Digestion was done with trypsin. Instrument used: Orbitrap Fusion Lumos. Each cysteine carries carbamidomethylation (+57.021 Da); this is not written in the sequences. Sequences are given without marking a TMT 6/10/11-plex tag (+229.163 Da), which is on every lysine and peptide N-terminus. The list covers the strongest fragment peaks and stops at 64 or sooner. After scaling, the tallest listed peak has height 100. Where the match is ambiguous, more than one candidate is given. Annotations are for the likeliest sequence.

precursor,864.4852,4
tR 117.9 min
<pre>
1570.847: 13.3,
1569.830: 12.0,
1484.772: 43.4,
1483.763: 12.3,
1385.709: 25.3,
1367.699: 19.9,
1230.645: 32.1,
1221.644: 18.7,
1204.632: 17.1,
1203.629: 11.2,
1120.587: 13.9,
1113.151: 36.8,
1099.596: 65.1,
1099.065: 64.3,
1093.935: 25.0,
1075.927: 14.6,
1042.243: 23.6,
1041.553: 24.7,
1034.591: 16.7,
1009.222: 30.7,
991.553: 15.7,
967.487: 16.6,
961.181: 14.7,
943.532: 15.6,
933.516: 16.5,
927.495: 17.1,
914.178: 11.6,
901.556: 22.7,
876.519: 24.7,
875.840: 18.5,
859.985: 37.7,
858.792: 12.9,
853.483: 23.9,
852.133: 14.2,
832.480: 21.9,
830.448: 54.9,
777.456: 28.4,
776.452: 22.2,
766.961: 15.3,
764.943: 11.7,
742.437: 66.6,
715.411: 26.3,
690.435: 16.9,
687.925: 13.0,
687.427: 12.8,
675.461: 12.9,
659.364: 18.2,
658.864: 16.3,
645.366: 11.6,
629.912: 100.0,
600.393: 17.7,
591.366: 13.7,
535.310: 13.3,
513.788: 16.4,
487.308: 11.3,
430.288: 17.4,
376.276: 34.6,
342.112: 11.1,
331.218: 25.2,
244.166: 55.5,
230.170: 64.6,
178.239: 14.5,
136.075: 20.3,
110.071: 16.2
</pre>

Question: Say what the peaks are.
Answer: 376.276: y1 +K, 675.461: y4 +TVV, 901.556: y6 +PE, 629.912: y7^2 +K, 687.427: y8^2 +D, 1113.151: y15^2, 742.437: y15^3, 875.840: y19^3, 914.178: y20^3 +D, 1009.222: y23^3 +GID, 1042.243: y24^3 +V, 331.218: b1 +T, 430.288: b2 +V, 487.308: b3 +G, 600.393: b4 +I, 830.448: b6 +DD, 943.532: b7 +L, 1230.645: b10 +TGE, 1041.553: b17^2, 1099.065: b18^2 +D, 852.133: b19^3 +K, 927.495: b21^3 +PE, 961.181: b22^3 +T, 859.985: precursor-18^4, 230.170: tag ion, 687.925: y8^2 iso1

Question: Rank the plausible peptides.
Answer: TVGIDDLTGEPLIQREDDKPETVVK
Reliability: very strong
Runners-up: none

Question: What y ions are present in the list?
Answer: y1, y4, y6, y7, y8, y15, y19, y20, y23 and y24.